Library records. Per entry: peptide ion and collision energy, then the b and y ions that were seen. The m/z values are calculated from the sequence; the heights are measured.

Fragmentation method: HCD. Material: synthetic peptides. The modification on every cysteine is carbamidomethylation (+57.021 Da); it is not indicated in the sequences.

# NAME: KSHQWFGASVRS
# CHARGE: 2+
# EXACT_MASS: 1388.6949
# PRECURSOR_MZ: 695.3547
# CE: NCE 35
mz  rel. int.  label
106.050  50  y1
216.134  50  b2
262.151  70  y2
353.193  160  b3
361.219  40  y3
448.251  90  y4
471.733  20  b8++
481.252  90  b4
515.249  30  b9++
519.289  60  y5
576.310  480  y6
587.791  470  y10++
631.307  220  y11++
642.833  60  b11++
667.331  50  b5
723.378  699  y7
814.399  40  b6
909.458  999  y8
1037.516  639  y9
1174.575  80  y10
1261.607  90  y11

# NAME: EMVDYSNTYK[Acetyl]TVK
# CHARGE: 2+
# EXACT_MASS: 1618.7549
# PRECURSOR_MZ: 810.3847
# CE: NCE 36
mz  rel. int.  label
147.113  420  y1
246.181  120  y2
261.090  999  b2
347.229  509  y3
360.159  40  b3
475.186  90  b4
517.334  739  y4
680.398  390  y5
781.445  340  y6
895.488  370  y7
982.520  729  y8
1145.584  390  y9
1260.611  480  y10
1359.679  140  y11

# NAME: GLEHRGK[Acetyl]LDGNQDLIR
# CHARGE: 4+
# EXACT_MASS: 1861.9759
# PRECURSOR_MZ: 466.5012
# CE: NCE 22
mz  rel. int.  label
171.113  30  b2
175.119  380  y1
201.147  50  y3++
258.661  20  y4++
288.203  849  y2
322.690  90  y5++
350.189  30  b9+++
369.196  70  b10+++
401.287  819  y3
407.211  220  b11+++
410.725  80  b7++
449.897  80  b12+++
467.267  230  b8++
488.239  60  b13+++
516.314  819  y4
524.780  490  b9++
553.291  549  b10++
610.313  999  b11++
644.373  80  y5
674.342  120  b12++
731.855  290  b13++
788.397  20  b14++

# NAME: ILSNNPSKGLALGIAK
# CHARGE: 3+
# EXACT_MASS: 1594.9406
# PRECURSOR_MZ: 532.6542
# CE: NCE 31
mz  rel. int.  label
147.113  80  y1
218.150  120  y2
227.175  210  b2
314.207  20  b3
331.234  10  y3
388.255  100  y4
428.250  30  b4
501.340  100  y5
527.835  20  y11++
572.377  200  y6
584.856  999  y12++
641.878  90  y13++
685.394  190  y14++
741.936  160  y15++
742.482  370  y8
911.495  20  b9
1168.705  80  y12

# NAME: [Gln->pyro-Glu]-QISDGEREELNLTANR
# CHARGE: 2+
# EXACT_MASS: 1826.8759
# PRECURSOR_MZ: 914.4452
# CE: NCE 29
mz  rel. int.  label
175.119  50  y1
289.162  10  y2
360.199  10  y3
461.247  30  y4
574.331  20  y5
608.326  70  y10++
672.847  10  y11++
688.374  20  y6
701.358  999  y12++
758.871  80  y13++
801.458  40  y7
930.500  20  y8
1027.433  30  b9
1059.543  30  y9
1140.517  10  b10
1254.560  20  b11
1367.644  10  b12
1653.771  20  b15

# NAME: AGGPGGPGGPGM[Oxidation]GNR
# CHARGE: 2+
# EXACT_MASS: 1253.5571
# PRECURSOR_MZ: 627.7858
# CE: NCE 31
mz  rel. int.  label
175.119  90  y1
283.140  80  b4
340.162  120  b5
346.183  70  y3
397.183  430  b6
429.698  300  y9++
458.209  120  y10++
535.246  999  y12++
551.257  60  b8
563.757  629  y13++
592.267  130  y14++
608.279  60  b9
647.293  270  y6
704.314  190  y7
761.336  120  y8
858.389  849  y9
915.410  200  y10
972.432  160  y11

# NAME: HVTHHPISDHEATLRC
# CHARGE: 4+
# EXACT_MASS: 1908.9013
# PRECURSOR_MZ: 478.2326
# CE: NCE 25
mz  rel. int.  label
179.048  90  y1
237.135  100  b2
275.144  30  y4++
306.654  480  b5++
335.150  70  y2
375.184  30  y6++
387.856  190  b10+++
430.871  430  b11+++
433.543  490  y11+++
443.714  100  y7++
448.234  110  y3
454.550  190  b12+++
475.241  380  b4
479.230  250  y12+++
512.752  200  b9++
544.743  180  y9++
549.281  310  y4
558.599  160  y14+++
581.281  180  b10++
591.621  130  y15+++
601.285  90  y10++
612.300  170  b5
620.318  480  y5
649.812  999  y11++
718.341  50  y12++
749.361  180  y6

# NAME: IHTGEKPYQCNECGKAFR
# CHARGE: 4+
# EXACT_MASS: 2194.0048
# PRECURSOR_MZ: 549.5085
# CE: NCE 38
mz  rel. int.  label
175.119  549  y1
251.150  999  b2
322.187  280  y2
352.198  90  b3
369.689  220  y6++
393.224  939  y3
491.232  150  y8++
510.559  90  y12+++
521.319  130  y4
571.247  220  y9++
578.341  629  y5
635.277  100  y10++
648.961  80  y16+++
716.808  260  y11++
738.372  619  y6
765.335  589  y12++
867.414  160  y7
981.457  280  y8
1141.488  340  y9
1269.546  150  y10
1432.610  60  y11

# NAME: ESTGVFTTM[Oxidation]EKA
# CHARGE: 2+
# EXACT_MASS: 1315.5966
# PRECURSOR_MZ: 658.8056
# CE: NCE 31
mz  rel. int.  label
217.082  100  b2
218.150  70  y2
347.193  40  y3
375.151  80  b4
422.199  40  y7++
474.219  60  b5
494.228  100  y4
595.276  210  y5
696.323  350  y6
843.392  999  y7
942.460  110  y8
999.482  210  y9
1100.529  80  y10

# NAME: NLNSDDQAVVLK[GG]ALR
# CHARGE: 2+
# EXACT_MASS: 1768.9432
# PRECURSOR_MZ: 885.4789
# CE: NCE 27
mz  rel. int.  label
175.119  270  y1
228.134  559  b2
288.203  120  y2
342.177  120  b3
359.240  430  y3
429.209  120  b4
601.378  579  y4
714.462  739  y5
771.915  659  y13++
813.531  999  y6
828.457  150  y14++
858.359  140  b8
912.599  639  y7
957.427  180  b9
983.636  619  y8
1111.695  290  y9
1226.722  200  y10
1341.749  320  y11
1411.718  130  b12
1428.781  549  y12
1542.823  200  y13

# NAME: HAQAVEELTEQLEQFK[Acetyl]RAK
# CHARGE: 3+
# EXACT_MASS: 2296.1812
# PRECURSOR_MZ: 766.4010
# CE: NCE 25
mz  rel. int.  label
147.113  50  y1
209.103  589  b2
218.150  20  y2
337.162  100  b3
374.251  30  y3
408.199  90  b4
410.245  30  y6++
474.767  20  y7++
490.246  30  b9++
507.267  80  b5
531.309  20  y8++
595.338  60  y9++
618.796  20  b11++
636.310  20  b6
675.338  30  b12++
710.383  70  y11++
765.353  60  b7
819.484  60  y6
831.446  30  y13++
878.437  70  b8
895.968  180  y14++
945.502  180  y15++
948.526  110  y7
979.484  30  b9
981.021  360  y16++
1040.526  30  b17++
1045.050  999  y17++
1061.610  60  y8
1076.045  70  b18++
1080.568  559  y18++
1108.527  20  b10
1478.712  20  b13

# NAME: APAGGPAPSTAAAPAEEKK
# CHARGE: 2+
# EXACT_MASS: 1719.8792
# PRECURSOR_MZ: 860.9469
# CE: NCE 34
mz  rel. int.  label
147.113  100  y1
169.097  569  b2
240.134  360  b3
275.208  310  y2
297.156  170  b4
354.177  450  b5
404.250  160  y3
451.230  450  b6
508.275  10  y10++
522.267  410  b7
533.293  90  y4
551.791  10  y11++
600.317  280  y12++
604.330  50  y5
619.320  20  b8
635.836  20  y13++
684.362  90  y14++
701.383  999  y6
706.352  40  b9
712.873  40  y15++
741.383  60  y16++
772.420  270  y7
776.902  20  y17++
807.400  60  b10
825.428  200  y18++
843.457  200  y8
878.437  90  b11
914.494  130  y9
949.474  130  b12
1015.542  110  y10
1020.511  170  b13
1102.574  110  y11
1188.601  10  b15
1199.627  719  y12
1270.664  80  y13
1317.643  20  b16
1367.717  190  y14
1424.738  70  y15
1446.686  20  b17
1481.759  80  y16
1552.797  110  y17

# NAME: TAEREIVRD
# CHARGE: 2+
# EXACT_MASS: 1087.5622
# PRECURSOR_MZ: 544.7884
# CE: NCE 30
mz  rel. int.  label
173.092  190  b2
290.146  80  y2
389.214  130  y3
394.225  390  y6++
458.236  80  b4
458.746  70  y7++
478.270  999  b8++
494.265  40  y8++
502.298  120  y4
587.278  130  b5
631.341  150  y5
700.362  140  b6
799.431  240  b7